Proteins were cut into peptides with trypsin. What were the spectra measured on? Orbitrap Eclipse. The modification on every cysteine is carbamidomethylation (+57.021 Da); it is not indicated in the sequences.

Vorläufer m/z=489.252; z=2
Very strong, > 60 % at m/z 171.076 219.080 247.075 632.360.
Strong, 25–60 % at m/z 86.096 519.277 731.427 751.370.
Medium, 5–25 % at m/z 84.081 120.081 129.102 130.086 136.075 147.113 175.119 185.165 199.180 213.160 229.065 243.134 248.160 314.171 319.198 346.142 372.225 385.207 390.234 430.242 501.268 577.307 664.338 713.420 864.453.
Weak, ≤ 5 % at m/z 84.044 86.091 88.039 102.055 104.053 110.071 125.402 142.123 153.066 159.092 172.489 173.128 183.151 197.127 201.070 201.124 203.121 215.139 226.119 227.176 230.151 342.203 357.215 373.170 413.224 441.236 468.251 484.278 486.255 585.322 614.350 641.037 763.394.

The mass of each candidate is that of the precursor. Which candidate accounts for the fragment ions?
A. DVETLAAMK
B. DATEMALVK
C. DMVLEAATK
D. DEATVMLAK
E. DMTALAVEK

C.

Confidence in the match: 0.99
Peak identities: y1 (147.113), y2 (248.160), y3 (319.198), y4 (390.234), y5 (519.277), y6 (632.360), y7 (731.427), b2 (247.075), b3 (346.142), y1-H2O (129.102), y1-NH3 (130.086), y2-H2O (230.151), y4-H2O (372.225), y5-H2O (501.268), y6-H2O (614.350), y7-H2O (713.420), y7-H2O^2 (357.215), b2-H2O (229.065), a1 (88.039), a2 (219.080), int VL-CO (185.165), int VL (213.160), int LE-CO (215.139), int LE (243.134), int LEA (314.171), int VLE (342.203), int EAAT (373.170), int LEAA (385.207), imm(E-H2O) (84.044), imm(K-NH3) (84.081), imm(L/I) (86.096), imm(E) (102.055), imm(M) (104.053)
Another precursor seems to contribute: ILSSFPASR (2+, m/z 489.27): y1 (175.119), b2 (227.176), y4 (430.242), y5 (577.307), y6 (664.338), y7 (751.370), y8 (864.453)